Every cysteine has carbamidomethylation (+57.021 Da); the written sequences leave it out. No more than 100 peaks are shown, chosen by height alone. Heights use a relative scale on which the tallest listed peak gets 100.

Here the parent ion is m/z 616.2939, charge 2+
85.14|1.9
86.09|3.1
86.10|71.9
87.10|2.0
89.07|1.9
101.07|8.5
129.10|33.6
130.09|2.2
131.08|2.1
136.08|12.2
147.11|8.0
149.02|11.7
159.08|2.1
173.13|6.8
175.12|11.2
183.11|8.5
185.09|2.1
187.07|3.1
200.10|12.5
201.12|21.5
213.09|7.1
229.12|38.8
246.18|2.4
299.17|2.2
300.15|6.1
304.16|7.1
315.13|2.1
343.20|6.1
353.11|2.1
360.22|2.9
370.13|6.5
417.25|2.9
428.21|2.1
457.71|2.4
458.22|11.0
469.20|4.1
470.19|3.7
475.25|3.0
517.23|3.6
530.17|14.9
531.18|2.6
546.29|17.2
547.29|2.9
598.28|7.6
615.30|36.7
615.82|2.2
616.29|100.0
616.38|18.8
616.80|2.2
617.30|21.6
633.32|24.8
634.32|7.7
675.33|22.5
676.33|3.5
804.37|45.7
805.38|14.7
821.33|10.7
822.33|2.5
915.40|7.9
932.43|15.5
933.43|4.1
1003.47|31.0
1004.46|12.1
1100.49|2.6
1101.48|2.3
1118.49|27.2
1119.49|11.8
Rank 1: IDAQEEEIER
ID confidence: very high
Mods: none | Intensity explained: 63% | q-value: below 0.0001 | From protein: Endoplasmic reticulum transmembrane protein (NEZAVI_LOCUS12586, A0A9P0HLI7) | Location: 175-184 | Protein's organism: Nezara viridula | Precursor neutral mass: 1230.573 Da | Order not shown by the fragments: none
Marked peaks:
- y1, 175.12
- y2, 304.16
- y3, 417.25
- y4, 546.29
- y5, 675.33
- y6, 804.37
- y7, 932.43
- y8, 1003.47
- y9, 1118.49
- b2, 229.12
- b3, 300.15
- b4, 428.21
- y7-NH3, 915.40
- y7-H2O++, 457.71
- y9-H2O, 1100.49
- y9-NH3, 1101.48
- a2, 201.12
- precursor++, 616.29
- internal-DA-CO, 159.08
- internal-DA, 187.07
- internal-AQ, 200.10
- internal-DAQ, 315.13
- imm(L/I), 86.10
- imm(Q), 101.07
- imm(L/I) isotope, 87.10
- y4 isotope, 547.29
- y5 isotope, 676.33
- y6 isotope, 805.38
- y7 isotope, 933.43
- y8 isotope, 1004.46
- y9 isotope, 1119.49

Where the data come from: The sample derives from Nezara viridula. Experimental condition: material: salivary glands; sex and stage: mature female; extract: soluble protein extract, trypsin digest. The digest was prepared with trypsin. The experiment used Q Exactive Plus as its mass spectrometer.